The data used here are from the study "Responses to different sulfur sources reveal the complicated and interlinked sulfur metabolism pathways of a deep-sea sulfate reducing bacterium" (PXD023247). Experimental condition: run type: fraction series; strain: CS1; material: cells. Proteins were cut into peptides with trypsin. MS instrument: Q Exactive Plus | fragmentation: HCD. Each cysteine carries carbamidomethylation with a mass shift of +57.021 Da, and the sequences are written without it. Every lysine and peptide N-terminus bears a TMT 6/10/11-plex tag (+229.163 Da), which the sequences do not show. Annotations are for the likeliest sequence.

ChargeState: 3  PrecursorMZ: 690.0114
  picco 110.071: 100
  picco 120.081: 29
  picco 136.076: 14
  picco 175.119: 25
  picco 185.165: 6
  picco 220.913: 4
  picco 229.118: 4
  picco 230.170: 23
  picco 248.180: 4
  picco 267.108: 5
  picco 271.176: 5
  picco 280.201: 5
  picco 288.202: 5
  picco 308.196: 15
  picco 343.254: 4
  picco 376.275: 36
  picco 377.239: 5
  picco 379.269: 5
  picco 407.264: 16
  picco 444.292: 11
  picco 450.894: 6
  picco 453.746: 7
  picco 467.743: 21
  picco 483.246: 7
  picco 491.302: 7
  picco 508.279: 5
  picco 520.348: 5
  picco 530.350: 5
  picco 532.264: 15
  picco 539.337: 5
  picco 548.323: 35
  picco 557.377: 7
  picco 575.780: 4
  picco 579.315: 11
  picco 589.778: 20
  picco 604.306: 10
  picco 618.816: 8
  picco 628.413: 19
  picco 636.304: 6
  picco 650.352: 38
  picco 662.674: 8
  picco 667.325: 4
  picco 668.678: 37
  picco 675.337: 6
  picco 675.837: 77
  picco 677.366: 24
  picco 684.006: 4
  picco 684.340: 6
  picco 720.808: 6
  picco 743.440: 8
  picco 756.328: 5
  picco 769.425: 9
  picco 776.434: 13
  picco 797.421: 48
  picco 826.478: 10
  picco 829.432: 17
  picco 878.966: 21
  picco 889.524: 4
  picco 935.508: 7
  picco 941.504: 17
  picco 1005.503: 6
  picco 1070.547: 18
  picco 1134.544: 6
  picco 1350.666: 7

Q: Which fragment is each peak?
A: 175.119 is y1 +R | 288.202 is y2 +L | 444.292 is y4 +GV | 557.377 is y5 +L | 628.413 is y6 +A | 743.440 is y7 +D | 1005.503 is y9 +DM[Oxidation] | 1134.544 is y10 +E | 636.304 is y11(2+) +H | 377.239 is b1 +F | 508.279 is b2 +M | 579.315 is b3 +A | 650.352 is b4 +A | 797.421 is b5 +F | 467.743 is b6(2+) +H | 532.264 is b7(2+) +E | 589.778 is b8(2+) +D | 720.808 is b10(2+) +M[Oxidation]D | 756.328 is b11(2+) +A | 271.176 is y2-NH3 | 826.478 is y8-CH4SO | 941.504 is y9-CH4SO | 1070.547 is y10-CH4SO | 604.306 is y11-CH4SO(2+) | 769.425 is a5 | 668.678 is precursor-CH4SO(3+) | 684.006 is precursor-H2O(3+) | 684.340 is precursor-NH3(3+) | 267.108 is internal HE | 110.071 is imm. H | 120.081 is imm. F | 230.170 is whole tag

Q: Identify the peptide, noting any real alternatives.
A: {"FMAAFHEDM[Oxidation]DALGVLR": "99%"}

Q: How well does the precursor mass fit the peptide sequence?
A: From the calculated m/z, 690.0113, an error of +0.2 ppm follows.

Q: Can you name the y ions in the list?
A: y1, y2, y4, y5, y6, y7, y9, y10 and y11.

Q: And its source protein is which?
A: Cysteine--tRNA ligase (cysS, A0ABX6NER0), residues 91 to 106.